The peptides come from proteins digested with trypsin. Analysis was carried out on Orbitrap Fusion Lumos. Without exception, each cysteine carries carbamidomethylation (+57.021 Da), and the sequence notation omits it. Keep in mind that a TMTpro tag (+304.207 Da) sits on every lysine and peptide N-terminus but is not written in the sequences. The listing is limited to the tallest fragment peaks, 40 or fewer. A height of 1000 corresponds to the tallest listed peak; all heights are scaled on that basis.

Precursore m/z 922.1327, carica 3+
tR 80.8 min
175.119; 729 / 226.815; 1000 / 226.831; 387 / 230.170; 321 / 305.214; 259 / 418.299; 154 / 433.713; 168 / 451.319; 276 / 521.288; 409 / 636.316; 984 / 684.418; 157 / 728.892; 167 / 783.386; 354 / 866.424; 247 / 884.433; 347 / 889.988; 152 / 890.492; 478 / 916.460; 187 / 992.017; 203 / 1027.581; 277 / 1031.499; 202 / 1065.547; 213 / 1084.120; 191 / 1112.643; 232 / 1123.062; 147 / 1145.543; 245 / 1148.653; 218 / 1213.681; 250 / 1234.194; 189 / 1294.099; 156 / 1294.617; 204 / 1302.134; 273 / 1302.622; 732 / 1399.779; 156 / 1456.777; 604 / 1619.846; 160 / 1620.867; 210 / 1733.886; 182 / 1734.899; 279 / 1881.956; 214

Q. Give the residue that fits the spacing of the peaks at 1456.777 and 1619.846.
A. Subtraction gives 163.069, which matches the residue mass of tyrosine (Y) (163.063).

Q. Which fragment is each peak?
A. y(1) at 175.119, y(6) at 1112.643, y(7) at 1213.681, y(8) at 1399.779, y(9) at 1456.777, y(9)²⁺ at 728.892, y(10) at 1619.846, y(11) at 1733.886, b(2) at 521.288, b(3) at 636.316, b(4) at 783.386, b(5) at 884.433, b(6) at 1031.499, b(7) at 1145.543, b(5)-H2O at 866.424, precursor-NH3³⁺ at 916.460, tag ion at 305.214, y(11) isotope at 1734.899

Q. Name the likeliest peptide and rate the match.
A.
* TDDFTFNYGWTYNKLDR: confident, 99%

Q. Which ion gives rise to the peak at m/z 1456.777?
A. It is y(9) at m/z 1456.777: the last 9 residues (GWTYNKLDR), charge 1+.

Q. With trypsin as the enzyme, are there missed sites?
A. 1, after K14.

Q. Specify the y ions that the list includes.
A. y1, y6, y7, y8, y9, y10 and y11.

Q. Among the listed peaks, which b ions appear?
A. b2, b3, b4, b5, b6 and b7.